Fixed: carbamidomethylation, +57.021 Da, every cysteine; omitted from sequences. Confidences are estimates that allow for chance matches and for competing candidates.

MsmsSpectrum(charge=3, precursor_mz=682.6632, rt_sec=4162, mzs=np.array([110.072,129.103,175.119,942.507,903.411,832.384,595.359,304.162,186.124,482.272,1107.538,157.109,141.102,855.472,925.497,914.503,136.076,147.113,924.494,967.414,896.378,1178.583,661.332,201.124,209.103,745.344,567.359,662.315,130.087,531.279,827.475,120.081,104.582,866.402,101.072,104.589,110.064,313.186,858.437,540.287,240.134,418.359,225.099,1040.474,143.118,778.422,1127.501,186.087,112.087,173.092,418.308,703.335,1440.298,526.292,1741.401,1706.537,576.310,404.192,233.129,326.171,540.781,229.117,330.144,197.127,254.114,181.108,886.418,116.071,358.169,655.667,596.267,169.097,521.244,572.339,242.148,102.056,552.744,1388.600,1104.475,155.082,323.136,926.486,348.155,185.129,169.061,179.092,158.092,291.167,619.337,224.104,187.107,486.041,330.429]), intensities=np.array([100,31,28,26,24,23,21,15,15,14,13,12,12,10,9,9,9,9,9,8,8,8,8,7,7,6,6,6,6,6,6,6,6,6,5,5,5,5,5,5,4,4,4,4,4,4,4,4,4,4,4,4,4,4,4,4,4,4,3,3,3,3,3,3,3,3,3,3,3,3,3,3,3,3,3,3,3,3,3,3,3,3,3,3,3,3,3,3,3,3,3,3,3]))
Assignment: RPVEIPYSHASM(+15.99)QTEER [99%]
Matched intensity: 58% | Backbone bonds with an ion: 9 of 16 | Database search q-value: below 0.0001
Peak assignments: 110.072 (immonium H), 175.119 (y1), 942.507 (b8), 832.384 (y7-CH4SO), 595.359 (b5), 304.162 (y2), 482.272 (b4), 157.109 (y1-H2O), 855.472 (b7), 925.497 (b8-H2O iso1), 136.076 (immonium Y), 924.494 (b8-H2O), 967.414 (y8), 896.378 (y7), 661.332 (precursor-CH4SO 3+), 201.124 (int. VE-CO), 209.103 (int. HA), 745.344 (y6-CH4SO), 567.359 (a5), 662.315 (y5), 531.279 (b9-H2O 2+), 827.475 (a7), 101.072 (immonium Q), 540.287 (b9 2+), 225.099 (int. SH), 1040.474 (y9-CH4SO), 112.087 (immonium R-NH3), 233.129 (b4-NH3 2+), 326.171 (int. PVE), 229.117 (int. VE), 330.144 (int. PYS-H2O), 197.127 (int. PV), 181.108 (int. HA-CO), 596.267 (y10 2+), 102.056 (immonium E), 552.744 (y9 2+), 1104.475 (y9), 348.155 (int. PYS), 158.092 (y1-NH3)

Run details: Taxon: Bordetella bronchiseptica. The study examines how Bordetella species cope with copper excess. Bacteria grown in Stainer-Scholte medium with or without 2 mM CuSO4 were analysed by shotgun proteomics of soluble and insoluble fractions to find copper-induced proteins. The sample: material: cells; medium: Stainer-Scholte medium. Cleavage enzyme: trypsin. MS instrument: Q Exactive.